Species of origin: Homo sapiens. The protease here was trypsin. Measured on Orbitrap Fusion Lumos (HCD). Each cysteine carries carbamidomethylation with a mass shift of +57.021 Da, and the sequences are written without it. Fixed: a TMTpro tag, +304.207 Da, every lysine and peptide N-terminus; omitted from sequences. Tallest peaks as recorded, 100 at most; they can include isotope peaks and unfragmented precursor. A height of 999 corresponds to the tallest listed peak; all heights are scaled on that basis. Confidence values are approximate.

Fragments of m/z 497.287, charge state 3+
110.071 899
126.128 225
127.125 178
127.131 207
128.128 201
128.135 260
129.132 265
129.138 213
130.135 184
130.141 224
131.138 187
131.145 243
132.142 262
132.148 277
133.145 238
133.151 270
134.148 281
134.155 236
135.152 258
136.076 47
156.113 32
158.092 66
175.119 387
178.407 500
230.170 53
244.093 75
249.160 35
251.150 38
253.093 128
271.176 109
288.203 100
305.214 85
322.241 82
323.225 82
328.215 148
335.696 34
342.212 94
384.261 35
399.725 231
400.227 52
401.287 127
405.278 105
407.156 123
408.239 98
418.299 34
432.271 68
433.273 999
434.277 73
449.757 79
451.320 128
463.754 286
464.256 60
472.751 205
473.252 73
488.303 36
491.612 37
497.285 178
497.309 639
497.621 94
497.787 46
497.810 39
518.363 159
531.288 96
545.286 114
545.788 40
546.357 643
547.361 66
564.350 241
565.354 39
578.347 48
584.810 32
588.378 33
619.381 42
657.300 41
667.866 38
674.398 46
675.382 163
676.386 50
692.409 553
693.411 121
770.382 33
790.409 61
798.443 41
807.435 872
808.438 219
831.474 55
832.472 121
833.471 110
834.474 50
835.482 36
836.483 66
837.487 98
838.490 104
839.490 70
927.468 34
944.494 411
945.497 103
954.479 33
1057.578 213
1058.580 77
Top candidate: QIHDQYILR (very strong)
Monoisotopic mass: 1488.8374 Da
Intensity explained: 80%
Backbone bonds with an ion: 8 of 8
Protein: Insulin gene enhancer protein ISL-1 (ISL1, P61371)
Species: Homo sapiens
Precursor neutral mass: 1488.839 Da
Labelled peaks: y1 = 175.12; y2 = 288.20; y3 = 401.29; y4 = 564.35; y5 = 692.41; y6 = 807.44; y7 = 944.49; y7^2 = 472.75; y8 = 1057.58; b1 = 433.27; b2 = 546.36; b3^2 = 342.21; b4 = 798.44; b4^2 = 399.73; b5^2 = 463.75; b6^2 = 545.29; y1-NH3 = 158.09; y2-NH3 = 271.18; y3-NH3 = 384.26; y5-NH3 = 675.38; y6-NH3 = 790.41; y7-NH3 = 927.47; a1 = 405.28; a2 = 518.36; prec-NH3^3 = 491.61; prec^3 = 497.29; int. DQ = 244.09; int. IH = 251.15; int. HD = 253.09; int. DQY = 407.16; imm(H) = 110.07; imm(Y) = 136.08; whole tag = 305.21; reporter ion = 126.13; reporter ion = 127.13; reporter ion = 127.13; reporter ion = 128.13; reporter ion = 128.14; reporter ion = 129.13; reporter ion = 129.14; reporter ion = 130.14; reporter ion = 130.14; reporter ion = 131.14; reporter ion = 131.15; reporter ion = 132.14; reporter ion = 132.15; reporter ion = 133.15; reporter ion = 133.15; reporter ion = 134.15; reporter ion = 134.16; reporter ion = 135.15; b4^2 isotope = 400.23; b1 isotope = 434.28; b5^2 isotope = 464.26; y7^2 isotope = 473.25; prec^3 isotope = 497.62; b6^2 isotope = 545.79; b2 isotope = 547.36; y4 isotope = 565.35; y5-NH3 isotope = 676.39; y5 isotope = 693.41; y6 isotope = 808.44; y7 isotope = 945.50; y8 isotope = 1058.58